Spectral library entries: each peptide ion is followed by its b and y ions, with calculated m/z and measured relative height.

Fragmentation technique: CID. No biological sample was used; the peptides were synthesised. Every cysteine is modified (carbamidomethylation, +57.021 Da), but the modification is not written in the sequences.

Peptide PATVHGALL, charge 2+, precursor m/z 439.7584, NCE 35
132.102/400 = y1
169.097/600 = b2
245.186/2000 = y2
253.640/200 = b5²⁺
270.145/200 = b3
282.150/700 = b6²⁺
316.223/100 = y3
317.669/5098 = b7²⁺
355.713/200 = y7²⁺
369.213/200 = b4
373.245/600 = y4
374.211/10000 = b8²⁺
506.272/1899 = b5
510.303/900 = y5
563.294/300 = b6
609.372/200 = y6
634.331/3301 = b7
710.420/1801 = y7
747.415/2400 = b8
781.457/700 = y8

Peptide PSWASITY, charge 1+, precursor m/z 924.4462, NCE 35
371.171/1875 = b3
396.213/417 = y3
442.208/6460 = b4
483.245/833 = y4
529.241/3542 = b5
642.325/7710 = b6
740.361/1666 = y6
743.372/10000 = b7
827.393/208 = y7

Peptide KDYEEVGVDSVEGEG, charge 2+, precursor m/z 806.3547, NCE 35
244.129/100 = b2
262.103/400 = y3
391.146/1200 = y4
407.193/200 = b3
490.214/400 = y5
518.235/300 = b9²⁺
536.235/1000 = b4
577.246/1000 = y6
665.278/3000 = b5
675.807/600 = b12²⁺
692.273/4500 = y7
704.317/700 = b13²⁺
764.346/10000 = b6
768.839/7700 = b14²⁺
791.342/800 = y8
821.368/800 = b7
848.363/7202 = y9
920.436/9702 = b8
947.432/3101 = y10
1035.463/1899 = b9
1076.474/1400 = y11
1122.495/700 = b10
1205.517/400 = y12
1221.563/3799 = b11
1350.606/2600 = b12
1368.580/100 = y13
1407.627/600 = b13

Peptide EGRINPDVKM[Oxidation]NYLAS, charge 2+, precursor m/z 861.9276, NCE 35
343.172/600 = b3
391.693/400 = b7²⁺
441.227/300 = b8²⁺
453.234/300 = y4
456.257/500 = b4
471.242/200 = y8²⁺
528.755/400 = y9²⁺
570.299/5400 = b5
578.793/100 = b10²⁺
635.814/400 = b11²⁺
667.352/800 = b6
714.313/400 = y6
717.346/600 = b12²⁺
768.896/800 = y13²⁺
773.888/1600 = b13²⁺
782.379/10000 = b7
797.406/1700 = y14²⁺
809.406/2000 = b14²⁺
842.408/1600 = y7
881.448/7402 = b8
941.476/4199 = y8
1009.543/2300 = b9
1153.556/1200 = y10
1156.578/600 = b10
1267.599/200 = y11
1270.621/200 = b11
1380.683/200 = y12

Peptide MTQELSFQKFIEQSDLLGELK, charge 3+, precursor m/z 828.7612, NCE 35
260.197/1200 = y2
361.154/400 = b3
389.239/800 = y3
446.261/4800 = y4
490.197/1100 = b4
501.777/1200 = y9²⁺
547.271/400 = b9²⁺
559.345/2600 = y5
566.298/1000 = y10²⁺
603.281/2300 = b5
620.805/3999 = b10²⁺
622.840/800 = y11²⁺
672.429/4500 = y6
677.347/2900 = b11²⁺
690.313/1000 = b6
696.374/600 = y12²⁺
741.869/1700 = b12²⁺
760.422/1700 = y13²⁺
787.456/5000 = y7
805.898/5200 = b13²⁺
837.381/500 = b7
849.414/7300 = b14²⁺
874.488/5601 = y8
897.985/4600 = y15²⁺
906.927/1899 = b15²⁺
941.501/10000 = y16²⁺
963.469/3000 = b16²⁺
965.440/900 = b8
998.044/6099 = y17²⁺
1002.547/5400 = y9
1020.011/6001 = b17²⁺
1048.522/2100 = b18²⁺
1062.565/4700 = y18²⁺
1093.535/1000 = b9
1113.043/5801 = b19²⁺
1126.594/1801 = y19²⁺
1131.589/7500 = y10
1169.585/2200 = b20²⁺
1177.118/900 = y20²⁺
1240.603/2000 = b10
1244.673/1400 = y11
1353.687/2200 = b11
1391.742/300 = y12
1482.730/800 = b12

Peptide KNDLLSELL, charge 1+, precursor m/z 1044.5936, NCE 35
358.172/200 = b3
471.256/300 = b4
574.345/100 = y5
584.340/2100 = b5
671.372/1200 = b6
687.429/400 = y6
800.415/3799 = b7
913.499/10000 = b8
916.499/100 = y8

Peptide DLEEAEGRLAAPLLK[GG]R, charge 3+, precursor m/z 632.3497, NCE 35
229.118/500 = b2
322.216/200 = y4²⁺
358.161/600 = b3
370.742/7500 = y5²⁺
406.261/2000 = y6²⁺
417.257/1200 = y2
441.780/300 = y7²⁺
450.707/1200 = b8²⁺
487.203/600 = b4
498.322/300 = y8²⁺
507.249/1300 = b9²⁺
530.341/3000 = y3
542.767/5098 = b10²⁺
558.241/600 = b5
576.372/500 = y9²⁺
578.286/6602 = b11²⁺
604.883/1700 = y10²⁺
643.425/1100 = y4
669.404/2500 = y11²⁺
683.354/700 = b13²⁺
687.283/400 = b6
704.923/3301 = y12²⁺
739.896/500 = b14²⁺
740.478/10000 = y5
744.305/200 = b7
769.444/2600 = y13²⁺
811.515/2700 = y6
833.965/2600 = y14²⁺
860.965/200 = b15²⁺
882.552/800 = y7
890.507/300 = y15²⁺
900.406/600 = b8
995.636/200 = y8
1013.490/600 = b9
1084.527/1200 = b10
1155.564/3000 = b11

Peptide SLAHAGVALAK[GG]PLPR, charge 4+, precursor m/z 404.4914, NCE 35
175.119/100 = y1
201.123/900 = b2
241.658/1400 = y4²⁺
272.172/1100 = y2
318.677/300 = b7²⁺
354.195/1100 = b8²⁺
360.229/200 = y9³⁺
362.727/600 = y5²⁺
378.552/200 = b11³⁺
379.236/6802 = y10³⁺
385.256/500 = y3
398.245/300 = y6²⁺
410.737/900 = b9²⁺
446.256/1000 = b10²⁺
448.602/400 = y12³⁺
454.787/500 = y7²⁺
472.281/10000 = y13³⁺
482.309/6602 = y4
490.306/400 = y8²⁺
509.975/300 = y14³⁺
567.325/500 = b11²⁺
568.351/100 = y10²⁺
603.870/100 = y11²⁺
636.346/500 = b7
707.383/700 = b8
820.468/200 = b9
891.505/100 = b10

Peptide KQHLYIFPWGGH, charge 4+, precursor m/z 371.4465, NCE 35
132.078/100 = b3³⁺
156.077/800 = y1
213.098/100 = y2
270.120/4800 = y3
277.130/1400 = y5²⁺
343.196/200 = b8³⁺
392.229/1000 = b6²⁺
394.220/100 = b3
405.222/10000 = b9³⁺
452.228/200 = y11³⁺
456.199/1400 = y4
465.763/3401 = b7²⁺
514.290/2200 = b8²⁺
553.252/400 = y5

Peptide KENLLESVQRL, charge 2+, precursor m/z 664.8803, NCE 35
258.145/900 = b2
288.203/700 = y2
372.188/500 = b3
416.262/2000 = y3
422.748/300 = y7²⁺
457.253/500 = b8²⁺
485.272/800 = b4
515.330/1801 = y4
536.311/500 = y9²⁺
598.356/2500 = b5
599.333/6499 = b10²⁺
600.833/500 = y10²⁺
602.362/8198 = y5
727.398/2200 = b6
731.405/10000 = y6
814.430/500 = b7
844.489/8301 = y7
913.499/900 = b8
957.573/2000 = y8
1041.557/900 = b9
1071.616/4700 = y9
1200.658/4700 = y10